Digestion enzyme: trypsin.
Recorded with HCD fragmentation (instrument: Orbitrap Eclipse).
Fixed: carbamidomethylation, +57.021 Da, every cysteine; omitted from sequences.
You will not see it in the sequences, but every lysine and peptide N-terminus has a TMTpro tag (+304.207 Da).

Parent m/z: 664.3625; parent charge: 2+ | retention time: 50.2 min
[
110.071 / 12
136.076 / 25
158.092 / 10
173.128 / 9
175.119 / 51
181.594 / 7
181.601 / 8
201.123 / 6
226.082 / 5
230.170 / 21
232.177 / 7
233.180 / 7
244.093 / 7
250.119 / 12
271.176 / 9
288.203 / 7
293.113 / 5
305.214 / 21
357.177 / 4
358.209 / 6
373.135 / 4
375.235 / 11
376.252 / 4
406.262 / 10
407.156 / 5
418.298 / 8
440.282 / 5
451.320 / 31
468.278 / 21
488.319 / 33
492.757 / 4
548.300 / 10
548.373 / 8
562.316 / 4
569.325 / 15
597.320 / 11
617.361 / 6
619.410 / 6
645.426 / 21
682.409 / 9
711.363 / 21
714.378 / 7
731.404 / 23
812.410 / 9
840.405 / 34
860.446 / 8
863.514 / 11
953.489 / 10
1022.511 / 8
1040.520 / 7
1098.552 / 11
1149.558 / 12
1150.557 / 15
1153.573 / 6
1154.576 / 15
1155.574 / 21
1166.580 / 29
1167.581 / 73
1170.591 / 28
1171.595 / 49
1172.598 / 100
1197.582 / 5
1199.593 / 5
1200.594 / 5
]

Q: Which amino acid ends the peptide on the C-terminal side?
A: The residue is arginine (R).

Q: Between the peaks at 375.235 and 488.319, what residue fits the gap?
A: A residue mass of 113.084, that of leucine or isoleucine (L/I), matches the observed gap of 113.084.

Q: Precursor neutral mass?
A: With 1.00728 as the proton mass, (m/z − 1.00728) × 2 = 1326.710 Da.

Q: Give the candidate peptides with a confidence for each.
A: YENELSLR
Assignment confidence: high

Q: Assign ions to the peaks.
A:
m/z 136.076: imm Y
m/z 158.092: y1-NH3
m/z 175.119: y1
m/z 271.176: y2-NH3
m/z 288.203: y2
m/z 305.214: whole tag
m/z 357.177: NEL internal
m/z 358.209: y3-NH3
m/z 373.135: ENE internal
m/z 375.235: y3
m/z 440.282: a1
m/z 468.278: b1
m/z 488.319: y4
m/z 569.325: a2
m/z 597.320: b2
m/z 617.361: y5
m/z 711.363: b3
m/z 714.378: y6-NH3
m/z 731.404: y6
m/z 812.410: a4
m/z 840.405: b4
m/z 860.446: y7
m/z 953.489: b5
m/z 1022.511: b6-H2O
m/z 1040.520: b6

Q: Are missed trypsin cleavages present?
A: No site was missed.

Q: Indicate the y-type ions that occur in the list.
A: y1, y2, y3, y4, y5, y6 and y7.

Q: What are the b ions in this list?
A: b1, b2, b3, b4, b5 and b6.